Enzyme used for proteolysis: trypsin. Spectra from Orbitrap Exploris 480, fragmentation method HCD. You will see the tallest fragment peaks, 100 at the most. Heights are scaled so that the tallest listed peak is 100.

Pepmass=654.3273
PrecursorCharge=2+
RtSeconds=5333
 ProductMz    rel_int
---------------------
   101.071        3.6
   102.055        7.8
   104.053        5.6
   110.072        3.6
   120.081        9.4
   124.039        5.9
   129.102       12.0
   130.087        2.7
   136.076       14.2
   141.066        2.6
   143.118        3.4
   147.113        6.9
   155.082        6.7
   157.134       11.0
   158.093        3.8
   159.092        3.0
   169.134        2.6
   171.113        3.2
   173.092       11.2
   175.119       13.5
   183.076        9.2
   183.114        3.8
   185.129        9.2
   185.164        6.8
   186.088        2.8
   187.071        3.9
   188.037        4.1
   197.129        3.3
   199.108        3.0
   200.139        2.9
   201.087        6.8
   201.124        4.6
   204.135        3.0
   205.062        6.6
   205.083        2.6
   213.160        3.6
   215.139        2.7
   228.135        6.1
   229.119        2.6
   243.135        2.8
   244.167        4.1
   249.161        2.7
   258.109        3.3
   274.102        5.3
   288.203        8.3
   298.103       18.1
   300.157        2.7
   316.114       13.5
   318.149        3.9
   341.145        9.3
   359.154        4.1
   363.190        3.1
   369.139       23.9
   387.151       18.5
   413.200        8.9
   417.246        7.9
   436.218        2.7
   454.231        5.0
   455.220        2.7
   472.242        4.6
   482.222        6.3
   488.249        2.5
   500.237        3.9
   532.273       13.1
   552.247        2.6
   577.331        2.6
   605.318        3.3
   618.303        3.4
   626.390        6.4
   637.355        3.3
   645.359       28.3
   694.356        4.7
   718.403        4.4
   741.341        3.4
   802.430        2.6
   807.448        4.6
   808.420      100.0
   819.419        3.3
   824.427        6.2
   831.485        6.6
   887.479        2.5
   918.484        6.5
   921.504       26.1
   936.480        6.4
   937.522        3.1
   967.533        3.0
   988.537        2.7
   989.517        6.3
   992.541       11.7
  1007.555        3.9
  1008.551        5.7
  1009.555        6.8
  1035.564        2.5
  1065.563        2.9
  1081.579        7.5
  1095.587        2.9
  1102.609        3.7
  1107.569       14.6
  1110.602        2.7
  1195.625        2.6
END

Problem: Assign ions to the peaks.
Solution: 175.119 (y1 +R); 288.203 (y2 +I); 417.246 (y3 +E); 532.273 (y4 +D); 645.359 (y5 +L); 808.420 (y6 +Y); 921.504 (y7 +I); 992.541 (y8 +A); 1107.569 (y9 +D); 201.087 (b2 +EA); 316.114 (b3 +D); 387.151 (b4 +A); 500.237 (b5 +I); 158.093 (y1-17); 183.076 (b2-18); 298.103 (b3-18); 369.139 (b4-18); 482.222 (b5-18); 102.055 (a1); 173.092 (a2); 359.154 (a4); 472.242 (a5); 157.134 (int(AI-28)); 185.129 (int(AI)); 187.071 (int(AD)); 201.124 (int(LD-28)); 215.139 (int(EI-28)); 229.119 (int(LD)); 243.135 (int(EI)); 258.109 (int(ADA)); 300.157 (int(DAI)); 136.076 (imm(Y))

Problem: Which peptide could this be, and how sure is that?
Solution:
- EADAIYLDEIR (firm, 99%)
Probably co-isolated: LNSYLIEISEK/2 at m/z 654.86, with 147.113 (y1); 228.135 (b2); 363.190 (y3); 605.318 (y5); 718.403 (y6); 831.485 (y7); 1081.579 (y9); 1195.625 (y10)